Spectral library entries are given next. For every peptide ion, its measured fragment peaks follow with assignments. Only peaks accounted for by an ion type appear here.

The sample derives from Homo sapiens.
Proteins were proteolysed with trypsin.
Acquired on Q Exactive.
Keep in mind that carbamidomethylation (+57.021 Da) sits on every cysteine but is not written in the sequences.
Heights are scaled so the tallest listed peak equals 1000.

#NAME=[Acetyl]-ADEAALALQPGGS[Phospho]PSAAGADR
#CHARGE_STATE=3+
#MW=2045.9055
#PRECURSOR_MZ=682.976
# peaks
157.13 Th / 95 internal AL-CO,
175.12 Th / 122 y(1),
185.13 Th / 182 internal AL,
229.08 Th / 256 b(2),
242.15 Th / 118 internal LQ,
245.08 Th / 405 internal DE,
256.16 Th / 182 internal AAL,
298.21 Th / 47 internal LAL,
313.19 Th / 56 internal ALQ,
316.11 Th / 91 internal DEA,
327.20 Th / 56 internal AALA,
358.12 Th / 525 b(3),
372.69 Th / 83 y(8)++,
379.10 Th / 46 internal PGGS[Phospho],
407.20 Th / 120 y(9)-H3PO4++,
411.15 Th / 67 b(4)-H2O,
418.20 Th / 162 y(4),
429.16 Th / 838 b(4),
435.71 Th / 71 y(10)-H3PO4++,
482.19 Th / 52 b(5)-H2O,
489.24 Th / 180 y(5),
500.20 Th / 731 b(5),
512.74 Th / 815 y(12)-H3PO4++,
560.28 Th / 160 y(6),
561.73 Th / 431 y(12)++,
613.28 Th / 299 b(6),
616.76 Th / 59 y(13)-H2O++,
647.31 Th / 141 y(7),
744.36 Th / 574 y(8),
813.38 Th / 51 y(9)-H3PO4,
870.40 Th / 80 y(10)-H3PO4,
927.43 Th / 260 y(11)-H3PO4,
1024.48 Th / 1000 y(12)-H3PO4,
1122.46 Th / 249 y(12)
Probability correct: 0.99

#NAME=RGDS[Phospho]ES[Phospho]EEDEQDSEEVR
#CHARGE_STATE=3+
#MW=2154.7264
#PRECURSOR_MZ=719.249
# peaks
175.12 Th / 325 y(1),
274.19 Th / 330 y(2),
403.23 Th / 276 y(3),
527.22 Th / 167 b(5)-H3PO4,
532.27 Th / 138 y(4),
619.30 Th / 690 y(5),
694.21 Th / 98 b(6)-H3PO4,
734.34 Th / 1000 y(6),
823.26 Th / 165 b(7)-H3PO4,
845.37 Th / 214 y(7)-NH3,
862.39 Th / 353 y(7),
952.30 Th / 282 b(8)-H3PO4,
991.44 Th / 84 y(8),
1067.34 Th / 127 b(9)-H3PO4
Probability correct: 0.99